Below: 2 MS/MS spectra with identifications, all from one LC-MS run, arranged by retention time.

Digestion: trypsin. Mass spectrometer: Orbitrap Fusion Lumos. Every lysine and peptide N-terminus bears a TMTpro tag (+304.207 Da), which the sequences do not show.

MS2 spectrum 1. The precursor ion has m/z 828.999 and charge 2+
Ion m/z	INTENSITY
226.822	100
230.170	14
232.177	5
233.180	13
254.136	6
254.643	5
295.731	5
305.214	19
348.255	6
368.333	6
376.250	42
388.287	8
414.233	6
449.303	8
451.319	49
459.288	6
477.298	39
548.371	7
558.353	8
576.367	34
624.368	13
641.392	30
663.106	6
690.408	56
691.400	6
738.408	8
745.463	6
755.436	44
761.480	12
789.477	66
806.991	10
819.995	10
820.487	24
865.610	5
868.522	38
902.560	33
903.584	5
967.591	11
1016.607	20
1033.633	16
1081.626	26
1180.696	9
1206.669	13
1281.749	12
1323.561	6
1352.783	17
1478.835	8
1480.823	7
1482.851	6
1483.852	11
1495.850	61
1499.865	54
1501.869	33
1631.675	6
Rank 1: ATVNVLNW(kyn)K
Certainty: 90%
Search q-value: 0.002 | Protein: Large ribosomal subunit protein uL4 (rplD, P61061) | Species: Bdellovibrio bacteriovorus | Observed mass: 1655.983 Da
Fragment ions:
  789.477 b5
  690.408 b4
  451.319 y1
  755.436 y3
  376.250 b1
  477.298 b2
  868.522 y4
  576.367 b3
  902.560 b6
  641.392 y2
  1081.626 y6
  820.487 prec-17^2
  1016.607 b7
  305.214 cleaved tag
  1206.669 b8
  624.368 y2-17
  1281.749 y8
  761.480 a5
  967.591 y5
  819.995 prec-18^2
  1180.696 y7
  449.303 a2
  558.353 b3-18
  738.408 y3-17
  548.371 a3
  459.288 b2-18
  414.233 int. TVNV
  348.255 a1

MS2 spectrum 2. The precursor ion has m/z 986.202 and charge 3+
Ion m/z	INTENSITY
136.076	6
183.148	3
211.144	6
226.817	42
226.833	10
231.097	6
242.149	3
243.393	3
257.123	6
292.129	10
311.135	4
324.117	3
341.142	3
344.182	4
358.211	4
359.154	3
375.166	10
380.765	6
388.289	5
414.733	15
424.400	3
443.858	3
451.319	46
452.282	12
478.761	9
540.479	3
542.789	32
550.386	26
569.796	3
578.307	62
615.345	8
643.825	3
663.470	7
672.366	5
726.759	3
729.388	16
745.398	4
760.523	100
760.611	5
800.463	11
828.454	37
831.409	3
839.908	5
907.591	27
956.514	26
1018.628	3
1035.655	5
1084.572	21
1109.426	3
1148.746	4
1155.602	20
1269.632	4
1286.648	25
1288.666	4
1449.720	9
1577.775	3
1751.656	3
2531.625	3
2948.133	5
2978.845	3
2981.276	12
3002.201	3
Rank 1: FYGGVQQAMYQTELQFPLVK with an M+1 precursor
Certainty: 99%
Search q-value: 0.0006 | Protein: Outer membrane protein assembly factor BamA (Bd1493, Q6MMX9) | Species: Bdellovibrio bacteriovorus | Observed mass: 2955.584 Da (M+1 peak)
Fragment ions:
  760.523 y4
  451.319 y1
  828.454 b5
  907.591 y5
  550.386 y2
  956.514 b6
  1286.648 b9
  1084.572 b7
  1155.602 b8
  729.388 b4
  452.282 b1
  800.463 a5
  292.129 int. YQ
  1449.720 b10
  615.345 b2
  663.470 y3
  231.097 int. TE
  136.076 immonium Y
  211.144 int. PL
  257.123 int. QQ
  380.765 y4^2
  672.366 b3
  1035.655 y6
  1269.632 b9-17
  358.211 int. FPL
  344.182 int. TEL
  183.148 int. PL-28
  1577.775 b11
  1018.628 y6-17
  242.149 int. LQ
  341.142 int. QTE-18
  359.154 int. QTE